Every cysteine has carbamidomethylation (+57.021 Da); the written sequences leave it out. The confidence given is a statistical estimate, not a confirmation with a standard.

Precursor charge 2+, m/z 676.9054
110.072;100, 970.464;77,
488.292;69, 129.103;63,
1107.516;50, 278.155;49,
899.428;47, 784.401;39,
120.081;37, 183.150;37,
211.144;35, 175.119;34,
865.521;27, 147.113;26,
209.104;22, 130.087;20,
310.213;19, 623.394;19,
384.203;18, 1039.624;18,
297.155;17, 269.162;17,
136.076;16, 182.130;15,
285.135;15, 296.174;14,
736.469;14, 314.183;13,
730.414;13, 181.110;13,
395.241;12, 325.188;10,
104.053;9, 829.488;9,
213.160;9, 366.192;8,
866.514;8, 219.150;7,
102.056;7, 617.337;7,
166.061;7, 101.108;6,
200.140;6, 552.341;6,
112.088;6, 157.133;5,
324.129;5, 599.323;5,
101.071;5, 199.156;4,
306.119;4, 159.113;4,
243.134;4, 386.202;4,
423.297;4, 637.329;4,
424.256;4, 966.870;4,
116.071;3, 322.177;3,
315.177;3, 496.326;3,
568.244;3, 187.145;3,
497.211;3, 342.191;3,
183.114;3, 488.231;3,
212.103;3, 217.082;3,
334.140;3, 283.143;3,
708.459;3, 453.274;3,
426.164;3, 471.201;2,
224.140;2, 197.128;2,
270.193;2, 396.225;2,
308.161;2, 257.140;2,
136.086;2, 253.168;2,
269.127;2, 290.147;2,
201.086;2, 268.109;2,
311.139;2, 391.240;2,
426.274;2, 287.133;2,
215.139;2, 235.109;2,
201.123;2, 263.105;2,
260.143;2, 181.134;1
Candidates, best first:
1. KANPIVLEPIMK - 99%
PTMs: none
Calculated monoisotopic mass: 1351.7897 Da
Backbone bonds with an ion: 9 of 11
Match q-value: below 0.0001
Marked peaks: 147.113 -> y1, 278.155 -> y2, 391.240 -> y3, 488.292 -> y4, 617.337 -> y5, 730.414 -> y6, 829.488 -> y7, 1039.624 -> y9, 200.140 -> b2, 314.183 -> b3, 623.394 -> b6, 736.469 -> b7, 865.521 -> b8, 129.103 -> y1-H2O, 130.087 -> y1-NH3, 260.143 -> y2-H2O, 599.323 -> y5-H2O, 182.130 -> b2-H2O, 183.114 -> b2-NH3, 296.174 -> b3-H2O, 297.155 -> b3-NH3, 424.256 -> b8-H2O²⁺, 101.108 -> a1, 283.143 -> internal-ANP, 310.213 -> internal-PIV, 325.188 -> internal-NPI, 396.225 -> internal-ANPI, 423.297 -> internal-PIVL, 453.274 -> internal-LEPI, 552.341 -> internal-PIVLE, 102.056 -> imm. E, 104.053 -> imm. M
Probably mixed in: VFHADFYAVER, charge 2, m/z 677.34; its peaks: 175.119 -> y1, 384.203 -> b3, 637.329 -> y5, 784.401 -> y6, 899.428 -> y7, 970.464 -> y8

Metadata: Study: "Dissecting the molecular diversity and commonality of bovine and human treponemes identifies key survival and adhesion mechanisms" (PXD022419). The protease used was trypsin. Spectrometer: Q Exactive.